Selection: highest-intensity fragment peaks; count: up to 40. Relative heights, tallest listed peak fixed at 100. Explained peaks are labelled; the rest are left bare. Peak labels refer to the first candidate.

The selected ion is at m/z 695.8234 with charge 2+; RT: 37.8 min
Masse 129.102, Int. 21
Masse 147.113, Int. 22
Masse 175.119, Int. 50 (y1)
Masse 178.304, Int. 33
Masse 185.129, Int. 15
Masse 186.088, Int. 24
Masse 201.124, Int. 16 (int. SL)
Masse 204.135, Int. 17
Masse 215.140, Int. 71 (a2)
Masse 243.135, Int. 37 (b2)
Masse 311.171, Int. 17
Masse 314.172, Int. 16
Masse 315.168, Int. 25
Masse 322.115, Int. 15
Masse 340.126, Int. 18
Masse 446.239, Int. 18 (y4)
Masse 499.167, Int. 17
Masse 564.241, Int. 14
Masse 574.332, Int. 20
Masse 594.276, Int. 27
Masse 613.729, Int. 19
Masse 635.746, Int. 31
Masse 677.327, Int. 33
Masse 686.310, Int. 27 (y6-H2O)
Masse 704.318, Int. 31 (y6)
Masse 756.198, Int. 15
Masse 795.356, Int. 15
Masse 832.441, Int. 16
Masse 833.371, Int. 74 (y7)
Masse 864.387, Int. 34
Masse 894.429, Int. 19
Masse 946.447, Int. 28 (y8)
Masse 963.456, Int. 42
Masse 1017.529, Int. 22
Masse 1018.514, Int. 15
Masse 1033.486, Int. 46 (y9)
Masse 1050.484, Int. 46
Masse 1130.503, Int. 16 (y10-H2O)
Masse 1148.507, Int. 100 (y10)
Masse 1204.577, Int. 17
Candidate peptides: {"LEDSLEEEEAAR": "99%"}
PTMs: none
Calculated monoisotopic mass: 1389.6260 Da
Precursor mass error: +4.5 ppm
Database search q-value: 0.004
Neutral mass: 1389.632 Da
Order taken from the database: L1-E2, E9-A11

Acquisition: Digest: trypsin. The peptides were measured on Orbitrap Fusion Lumos.